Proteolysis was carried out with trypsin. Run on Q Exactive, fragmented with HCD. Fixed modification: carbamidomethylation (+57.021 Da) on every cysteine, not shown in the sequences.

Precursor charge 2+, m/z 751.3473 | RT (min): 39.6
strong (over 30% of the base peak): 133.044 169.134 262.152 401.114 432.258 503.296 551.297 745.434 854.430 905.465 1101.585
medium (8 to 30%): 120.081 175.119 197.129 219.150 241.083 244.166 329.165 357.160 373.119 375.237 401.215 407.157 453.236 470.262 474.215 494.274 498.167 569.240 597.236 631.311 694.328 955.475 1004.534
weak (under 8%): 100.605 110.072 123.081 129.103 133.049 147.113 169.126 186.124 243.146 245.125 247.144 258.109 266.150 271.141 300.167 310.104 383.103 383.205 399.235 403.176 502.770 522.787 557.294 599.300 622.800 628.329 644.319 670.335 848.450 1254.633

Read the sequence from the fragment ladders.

Precursor at m/z 751.3473 and 2+, hence neutral mass 1500.680 Da.

y series, read from the C-terminus, starting from water plus a proton (19.018):
y1 175.119: +156.101 = R
y2 262.152: +87.033 = S
y3 375.237: +113.085 = L/I
y4 432.258: +57.021 = G
y5 503.296: +71.038 = A
y(n) 745.434: +242.138 = a gap consistent with E + L/I, or K + N
y(n) 905.465: +160.031 = C(+57.02)
y(n) 1004.534: +99.069 = V
y(n) 1101.585: +97.051 = P
Difference between MH+ and the last y ion: 400.10 = a gap of unknown composition

Series: b; read from: N-terminus; start: a proton (1.007):
b(n) 241.083: +240.076 = a gap of unknown composition
b(n) 401.114: +160.031 = C(+57.02)
b(n) 498.167: +97.053 = P
b(n) 597.236: +99.069 = V

What the steps support is {240.076}CPVC{242.138}AGLSR; they leave the rest open. I and L are not distinguished.

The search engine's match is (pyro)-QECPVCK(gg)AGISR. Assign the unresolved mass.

Gap 240.076 -> (pyro)-QE (240.075)
Gap 242.138 -> K(gg) (242.138)
The whole peptide comes to 1500.681 Da, against 1500.680 measured.

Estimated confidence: 99%
Peaks accounted for:
133.044  imm(C(cam))
169.134  int. PV-CO
175.119  y1
197.129  int. PV
241.083  b2
245.125  y2-NH3
262.152  y2
357.160  int. CPV
373.119  a3
375.237  y3
383.103  b3-H2O
401.114  b3
403.176  int. CK(gg)
432.258  y4
453.236  y7++
474.215  int. CK(gg)A
498.167  b4
502.770  y8++
503.296  y5
551.297  y9++
569.240  a5
597.236  b5
599.300  int. PVCK(gg)
622.800  y10-NH3++
631.311  y10++
670.335  int. PVCK(gg)A
745.434  y6
905.465  y7
1004.534  y8
1101.585  y9